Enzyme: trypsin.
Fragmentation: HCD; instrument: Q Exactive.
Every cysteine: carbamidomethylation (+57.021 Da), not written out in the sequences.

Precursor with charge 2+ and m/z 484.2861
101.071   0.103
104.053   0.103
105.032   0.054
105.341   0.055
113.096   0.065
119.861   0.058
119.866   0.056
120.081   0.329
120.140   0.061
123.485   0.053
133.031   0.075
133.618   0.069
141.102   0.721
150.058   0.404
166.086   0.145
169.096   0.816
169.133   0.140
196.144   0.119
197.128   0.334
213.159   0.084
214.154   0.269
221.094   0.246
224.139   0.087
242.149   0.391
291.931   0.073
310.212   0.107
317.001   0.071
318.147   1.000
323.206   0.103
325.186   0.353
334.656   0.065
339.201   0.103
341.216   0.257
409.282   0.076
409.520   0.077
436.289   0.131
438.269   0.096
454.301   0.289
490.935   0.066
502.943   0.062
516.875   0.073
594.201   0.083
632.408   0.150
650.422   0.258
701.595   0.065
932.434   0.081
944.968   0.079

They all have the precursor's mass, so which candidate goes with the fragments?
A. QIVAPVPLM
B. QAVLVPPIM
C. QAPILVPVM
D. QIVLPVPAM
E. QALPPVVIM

Option D: QIVLPVPAM. Match counts for b and y ions: 3 for A, 1 for B, 1 for C, 7 for D and 1 for E.

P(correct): 0.99
Matched peaks: 150.058 y1, 221.094 y2, 318.147 y3, 242.149 b2, 341.216 b3, 454.301 b4, 650.422 b6, 224.139 b2-H2O, 323.206 b3-H2O, 436.289 b4-H2O, 632.408 b6-H2O, 101.071 a1, 214.154 a2, 141.102 internal-PA-CO, 169.096 internal-PA, 169.133 internal-PV-CO, 197.128 internal-PV, 213.159 internal-IV, 310.212 internal-VLP, 409.282 internal-VLPV, 104.053 imm(M)